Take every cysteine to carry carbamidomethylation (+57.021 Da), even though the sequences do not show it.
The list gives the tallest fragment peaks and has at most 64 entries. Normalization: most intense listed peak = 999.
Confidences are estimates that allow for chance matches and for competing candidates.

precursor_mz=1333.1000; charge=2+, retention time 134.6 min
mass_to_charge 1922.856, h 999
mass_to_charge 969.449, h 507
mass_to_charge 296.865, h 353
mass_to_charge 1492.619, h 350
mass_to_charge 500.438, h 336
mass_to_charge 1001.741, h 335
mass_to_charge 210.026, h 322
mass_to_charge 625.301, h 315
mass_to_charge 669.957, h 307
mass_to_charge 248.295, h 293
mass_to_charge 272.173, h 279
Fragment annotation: 272.17 y2, 969.45 y7, 1922.86 y16
Possible sequences:
  GSAQVEGNPGLYSAYSDWSYFNPR (0.60)
Neutral mass: 2664.185 Da

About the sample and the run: Species listed for the study: Leishmania tarentolae and Trypanosoma cruzi cruzi. Cryo-EM study of mitoribosomes purified from the kinetoplastid parasites Leishmania tarentolae and Trypanosoma cruzi. Proteomics of the purified mitoribosome samples identifies their protein composition. The two species are analysed separately, without a treatment comparison. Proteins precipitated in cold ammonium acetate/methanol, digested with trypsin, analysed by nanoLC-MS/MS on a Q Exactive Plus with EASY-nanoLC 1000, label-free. Digest: trypsin.